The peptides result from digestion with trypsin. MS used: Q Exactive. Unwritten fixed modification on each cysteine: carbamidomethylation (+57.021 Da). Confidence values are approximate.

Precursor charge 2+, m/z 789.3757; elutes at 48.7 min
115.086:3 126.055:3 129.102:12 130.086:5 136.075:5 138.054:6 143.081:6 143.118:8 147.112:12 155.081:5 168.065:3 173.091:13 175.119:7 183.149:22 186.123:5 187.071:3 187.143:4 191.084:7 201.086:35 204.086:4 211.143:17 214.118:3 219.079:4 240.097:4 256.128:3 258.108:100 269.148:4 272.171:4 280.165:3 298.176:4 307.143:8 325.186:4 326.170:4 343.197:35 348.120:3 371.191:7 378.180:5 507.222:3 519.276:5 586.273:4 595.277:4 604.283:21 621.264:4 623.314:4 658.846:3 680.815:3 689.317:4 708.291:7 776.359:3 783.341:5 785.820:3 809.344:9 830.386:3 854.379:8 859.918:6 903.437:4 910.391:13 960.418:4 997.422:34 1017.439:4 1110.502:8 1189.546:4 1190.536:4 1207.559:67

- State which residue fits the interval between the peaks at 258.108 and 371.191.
  The gap amounts to 113.083; the matching residue is leucine or isoleucine (L/I) at residue mass 113.084.

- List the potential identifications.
  AEGLPLSTTSNEACK
Probability: 99%
Other possibilities: none close

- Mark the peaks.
  y1 147.112
y2 307.143
y3 378.180
y4 507.222
y5 621.264
y6 708.291
y7 809.344
y8 910.391
y9 997.422
y10 1110.502
y11 1207.559
y11++ 604.283
b2 201.086
b3 258.108
b4 371.191
y1-H2O 129.102
y1-NH3 130.086
y11-H2O 1189.546
y11-NH3 1190.536
y11-H2O++ 595.277
b3-H2O 240.097
a2 173.091
a4 343.197
internal-LP-CO 183.149
internal-EG 187.071
internal-LP 211.143
internal-PLS-H2O 280.165
internal-PLS 298.176

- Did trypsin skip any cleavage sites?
  None were missed.

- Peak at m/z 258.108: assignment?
  The identity of the m/z 258.108 peak is b3: the first 3 residues (AEG), charge 1+.

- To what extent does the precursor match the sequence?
  The error is -2.2 ppm relative to the theoretical m/z of 789.3774.